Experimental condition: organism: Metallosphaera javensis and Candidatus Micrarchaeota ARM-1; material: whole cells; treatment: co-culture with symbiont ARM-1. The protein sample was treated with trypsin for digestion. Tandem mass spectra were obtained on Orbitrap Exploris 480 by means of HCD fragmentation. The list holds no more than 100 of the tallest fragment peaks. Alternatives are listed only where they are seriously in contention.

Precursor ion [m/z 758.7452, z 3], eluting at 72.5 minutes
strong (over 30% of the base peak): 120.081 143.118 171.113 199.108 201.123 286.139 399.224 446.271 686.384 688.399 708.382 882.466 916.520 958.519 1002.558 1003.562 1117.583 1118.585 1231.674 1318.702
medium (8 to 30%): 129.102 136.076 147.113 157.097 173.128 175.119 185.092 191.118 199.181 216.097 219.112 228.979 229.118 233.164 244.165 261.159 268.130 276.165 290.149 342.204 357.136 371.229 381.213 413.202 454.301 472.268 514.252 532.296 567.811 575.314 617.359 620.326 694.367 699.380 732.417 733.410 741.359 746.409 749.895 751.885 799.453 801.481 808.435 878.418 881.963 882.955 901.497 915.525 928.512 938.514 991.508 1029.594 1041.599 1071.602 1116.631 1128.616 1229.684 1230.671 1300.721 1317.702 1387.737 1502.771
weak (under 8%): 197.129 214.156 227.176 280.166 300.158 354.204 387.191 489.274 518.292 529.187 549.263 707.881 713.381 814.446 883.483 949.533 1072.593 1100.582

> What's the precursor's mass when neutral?
2273.214 Da; that is (m/z − 1.00728) times 3.

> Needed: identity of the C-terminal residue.
K = lysine.

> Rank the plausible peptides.
1. GIDLIFLN(deam)GTTGLGPALSKEEK	99%

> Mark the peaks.
120.081: F immonium, 129.102: y1-H2O, 143.118: a2, 147.113: y1, 171.113: b2, 268.130: b3-H2O, 286.139: b3, 342.204: internal IDL, 371.229: a4, 381.213: b4-H2O, 387.191: y3-H2O, 399.224: b4, 489.274: internal DLIF, 620.326: y5, 694.367: y14(2+), 733.410: y6, 751.885: y15(2+), 808.435: y16(2+), 881.963: y17(2+), 882.466: y17(2+) iso1, 883.483: y8-H2O, 901.497: y8, 938.514: y18(2+), 958.519: y9, 1071.602: y10, 1100.582: y21-NH3(2+), 1128.616: y11, 1229.684: y12, 1387.737: y14, 1502.771: y15

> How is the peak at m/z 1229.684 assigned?
The signal at m/z 1229.684 is annotated y12: the last 12 residues (TGLGPALSKEEK), charge 1+.